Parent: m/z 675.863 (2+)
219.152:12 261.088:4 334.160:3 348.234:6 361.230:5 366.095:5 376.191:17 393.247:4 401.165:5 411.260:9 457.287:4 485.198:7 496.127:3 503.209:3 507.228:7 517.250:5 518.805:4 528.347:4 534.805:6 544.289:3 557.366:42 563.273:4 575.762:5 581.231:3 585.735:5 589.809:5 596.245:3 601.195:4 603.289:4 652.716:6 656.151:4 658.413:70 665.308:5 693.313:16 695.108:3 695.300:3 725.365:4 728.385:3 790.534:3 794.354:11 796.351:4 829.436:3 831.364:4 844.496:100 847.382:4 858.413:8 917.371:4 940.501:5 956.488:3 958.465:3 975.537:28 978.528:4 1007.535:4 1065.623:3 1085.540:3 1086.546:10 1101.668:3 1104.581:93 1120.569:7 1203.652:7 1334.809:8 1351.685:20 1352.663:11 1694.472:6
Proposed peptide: FVEMWTPLVTK, 99%
Chemical formula: C65H99N13O16S | Bond coverage: 6 of 10 | Order taken from the database: P7-K11
Explained peaks: 219.152 (a2), 376.191 (b3), 411.260 (internal TPLV), 507.228 (b4), 544.289 (y9-17^2), 557.366 (y5), 658.413 (y6), 693.313 (b5), 794.354 (b6), 844.496 (y7), 975.537 (y8), 1085.540 (b9-18), 1104.581 (y9), 1203.652 (y10)

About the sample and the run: The sample was prepared from Phytophthora nicotianae. Conditions of this sample: material: zoospore cell body membrane fraction; time: zoospore stage; medium: V8 liquid medium, then 2% water agar for 7 days, zoospores released in water; extract: membrane-enriched (Mem-PER), SDS-PAGE gel band in-gel tryptic digest. The peptides result from digestion with trypsin. These spectra were measured on timsTOF Pro.